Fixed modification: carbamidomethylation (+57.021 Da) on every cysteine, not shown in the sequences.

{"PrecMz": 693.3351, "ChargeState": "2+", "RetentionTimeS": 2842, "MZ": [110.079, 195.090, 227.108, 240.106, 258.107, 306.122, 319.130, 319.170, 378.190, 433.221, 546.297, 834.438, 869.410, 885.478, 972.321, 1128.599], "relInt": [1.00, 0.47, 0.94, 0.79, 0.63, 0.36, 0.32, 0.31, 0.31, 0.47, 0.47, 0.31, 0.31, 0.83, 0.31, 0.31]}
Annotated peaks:
y3 +GSR: 319.17
y4 +N: 433.22
y5 +L: 546.30
y8 +PEI: 885.48
b2 +EQ: 258.11
Potential peptides: {"EQENPEILNGSR": "90%"}
Modified residues: none; Molecular formula: C56H92N18O23; Monoisotopic mass: 1384.6583 Da; Bonds covered: 5 of 11; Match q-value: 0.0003; Source protein: Signal recognition particle protein (ffh, P56005)

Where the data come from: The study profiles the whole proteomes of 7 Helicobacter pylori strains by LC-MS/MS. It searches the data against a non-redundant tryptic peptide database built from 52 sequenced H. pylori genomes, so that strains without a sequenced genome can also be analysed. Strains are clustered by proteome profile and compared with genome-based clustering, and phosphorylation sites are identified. Cleavage enzyme: trypsin.